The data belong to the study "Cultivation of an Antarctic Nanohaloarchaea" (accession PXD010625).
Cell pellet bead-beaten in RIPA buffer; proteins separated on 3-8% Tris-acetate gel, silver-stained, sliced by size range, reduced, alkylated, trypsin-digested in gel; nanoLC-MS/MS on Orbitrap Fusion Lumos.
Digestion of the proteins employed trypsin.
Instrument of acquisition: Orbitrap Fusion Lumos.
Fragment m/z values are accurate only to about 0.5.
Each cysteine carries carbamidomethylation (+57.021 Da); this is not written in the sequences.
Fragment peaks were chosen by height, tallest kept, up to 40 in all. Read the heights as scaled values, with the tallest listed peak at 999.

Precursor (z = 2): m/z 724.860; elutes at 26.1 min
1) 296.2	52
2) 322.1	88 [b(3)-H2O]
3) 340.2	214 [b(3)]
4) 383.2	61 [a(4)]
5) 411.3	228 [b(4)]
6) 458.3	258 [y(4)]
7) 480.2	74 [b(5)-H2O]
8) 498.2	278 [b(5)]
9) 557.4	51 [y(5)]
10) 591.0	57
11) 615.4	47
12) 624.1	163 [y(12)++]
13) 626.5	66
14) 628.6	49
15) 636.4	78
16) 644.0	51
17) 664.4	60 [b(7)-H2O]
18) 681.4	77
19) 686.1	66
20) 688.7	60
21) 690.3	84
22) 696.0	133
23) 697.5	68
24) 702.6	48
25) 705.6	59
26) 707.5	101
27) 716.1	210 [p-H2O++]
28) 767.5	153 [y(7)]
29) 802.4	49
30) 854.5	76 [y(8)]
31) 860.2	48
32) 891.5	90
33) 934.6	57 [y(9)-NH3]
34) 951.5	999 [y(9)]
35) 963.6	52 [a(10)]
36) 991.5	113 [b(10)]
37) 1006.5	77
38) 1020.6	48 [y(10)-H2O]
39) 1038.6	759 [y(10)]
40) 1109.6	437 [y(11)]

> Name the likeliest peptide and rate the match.
  DSHASPSPLVPGER (firm, 99%)

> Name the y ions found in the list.
y4, y5, y7, y8, y9, y10, y11 and y12.

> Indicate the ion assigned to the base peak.
For m/z 951.5, the assignment is y(9): the last 9 residues (PSPLVPGER), charge 1+.

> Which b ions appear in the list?
b3, b4, b5 and b10.